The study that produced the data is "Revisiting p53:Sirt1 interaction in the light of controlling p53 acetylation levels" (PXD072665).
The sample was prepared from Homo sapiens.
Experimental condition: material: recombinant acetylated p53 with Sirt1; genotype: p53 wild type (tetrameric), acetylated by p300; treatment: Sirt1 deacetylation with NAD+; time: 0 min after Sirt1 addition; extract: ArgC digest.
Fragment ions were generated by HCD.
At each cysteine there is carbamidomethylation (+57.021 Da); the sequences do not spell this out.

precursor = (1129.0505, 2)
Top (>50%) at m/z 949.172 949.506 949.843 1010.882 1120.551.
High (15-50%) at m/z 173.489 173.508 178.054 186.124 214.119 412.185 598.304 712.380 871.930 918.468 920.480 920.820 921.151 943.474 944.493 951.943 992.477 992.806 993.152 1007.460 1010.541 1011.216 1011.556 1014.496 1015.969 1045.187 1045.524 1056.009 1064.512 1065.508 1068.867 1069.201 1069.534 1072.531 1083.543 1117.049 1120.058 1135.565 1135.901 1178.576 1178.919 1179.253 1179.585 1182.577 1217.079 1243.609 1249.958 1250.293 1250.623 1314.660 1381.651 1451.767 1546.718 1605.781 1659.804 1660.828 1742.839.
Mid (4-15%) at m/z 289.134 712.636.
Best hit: IIQCHGSFATASCLICKYK (confidence 99%)
Theoretical neutral mass: 2256.0854 Da | Bond coverage: 9 of 18 | Observed mass: 2256.086 Da | Residues the ladder does not order: G6-F8, T10-L14, C16-Y18
Fragment ions:
598.304  y4
871.930  y15^2+
951.943  y16^2+
1007.460  y17-NH3^2+
1014.496  b9
1015.969  y17^2+
1056.009  b18^2+
1120.058  precursor-H2O^2+
1120.551  precursor-NH3^2+
1243.609  y10
1314.660  y11
1546.718  b14
1605.781  y14
1659.804  b15
1742.839  y15